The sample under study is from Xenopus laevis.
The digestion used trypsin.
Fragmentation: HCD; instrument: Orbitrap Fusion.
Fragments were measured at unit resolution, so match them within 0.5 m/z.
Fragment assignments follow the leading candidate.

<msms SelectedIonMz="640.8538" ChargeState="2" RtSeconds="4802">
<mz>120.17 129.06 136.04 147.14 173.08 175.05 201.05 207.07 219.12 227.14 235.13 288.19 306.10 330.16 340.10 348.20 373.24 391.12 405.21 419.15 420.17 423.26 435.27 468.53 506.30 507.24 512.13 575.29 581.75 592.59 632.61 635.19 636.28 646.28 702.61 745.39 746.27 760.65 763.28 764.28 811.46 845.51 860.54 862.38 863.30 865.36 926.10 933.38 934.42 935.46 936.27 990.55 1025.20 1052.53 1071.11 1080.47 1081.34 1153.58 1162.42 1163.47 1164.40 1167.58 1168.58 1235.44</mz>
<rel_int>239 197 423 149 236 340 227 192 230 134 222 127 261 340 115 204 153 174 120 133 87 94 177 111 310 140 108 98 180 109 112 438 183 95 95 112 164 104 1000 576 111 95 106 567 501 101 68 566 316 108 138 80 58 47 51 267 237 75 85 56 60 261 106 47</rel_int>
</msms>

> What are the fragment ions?
  173.08 a(2)
  175.05 y(1)
  201.05 b(2)
  288.19 y(2)
  330.16 b(3)-18
  348.20 b(3)
  391.12 a(4)
  419.15 b(4)
  435.27 y(3)
  506.30 y(4)
  507.24 y(4) 13C
  635.19 y(5)
  636.28 y(5) 13C
  646.28 b(6)
  746.27 y(6)-17
  763.28 y(6)
  764.28 y(6) 13C
  862.38 y(7)
  933.38 y(8)
  934.42 y(8) 13C
  1080.47 y(9)
  1167.58 y(10)
  1168.58 y(10) 13C

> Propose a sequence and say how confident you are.
LSFAVQEAFIR
Chance of being right: 0.99

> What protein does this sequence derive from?
Valine--tRNA ligase (XELAEV_18039217mg, A0A974C749), residues 456 to 466; number of other genes with the same peptide: 3.

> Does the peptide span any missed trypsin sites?
Zero missed sites.

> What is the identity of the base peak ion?
It is y(6) at m/z 763.28: the last 6 residues (QEAFIR), charge 1+.

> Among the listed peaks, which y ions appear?
y1, y2, y3, y4, y5, y6, y7, y8, y9 and y10.